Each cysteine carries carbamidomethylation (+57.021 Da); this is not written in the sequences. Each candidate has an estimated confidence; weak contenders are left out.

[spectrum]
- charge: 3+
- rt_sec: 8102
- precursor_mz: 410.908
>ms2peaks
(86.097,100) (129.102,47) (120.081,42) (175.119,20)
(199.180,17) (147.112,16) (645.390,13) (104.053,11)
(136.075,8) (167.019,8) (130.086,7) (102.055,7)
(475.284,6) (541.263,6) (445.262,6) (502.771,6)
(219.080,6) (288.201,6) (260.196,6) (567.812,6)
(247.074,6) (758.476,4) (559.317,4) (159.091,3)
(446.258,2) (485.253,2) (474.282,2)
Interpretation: LLDMLAKGELK
Assignment confidence: confident
PTMs: none; Molecular formula: C55H99N13O16S; Monoisotopic mass: 1229.7053 Da; Intensity explained: 70%; Backbone bonds with an ion: 8 of 10; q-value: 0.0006; Protein: Adenosylhomocysteinase (ahcY, A5WA09); Taxon: Pseudomonas putida; Neutral mass: 1229.702 Da
Peaks accounted for: 86.097: imm L/I, 102.055: imm E, 104.053: imm M, 129.102: y1-H2O, 130.086: y1-NH3, 147.112: y1, 199.180: a2, 219.080: int(DM-CO), 247.074: int(DM), 260.196: y2, 445.262: y8^2, 446.258: y4, 502.771: y9^2, 559.317: y10^2, 645.390: y6, 758.476: y7

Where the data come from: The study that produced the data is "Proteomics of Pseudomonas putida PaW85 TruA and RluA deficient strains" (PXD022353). Sample organism: Pseudomonas putida KT2440. Experimental condition: strain: PaW85 (KT2440 isogenic); material: whole cells; genotype: rluA deletion; medium: M9 glucose + casamino acids; time: mid-log phase. Proteins were proteolysed with trypsin. The peptides were measured on LTQ Orbitrap XL.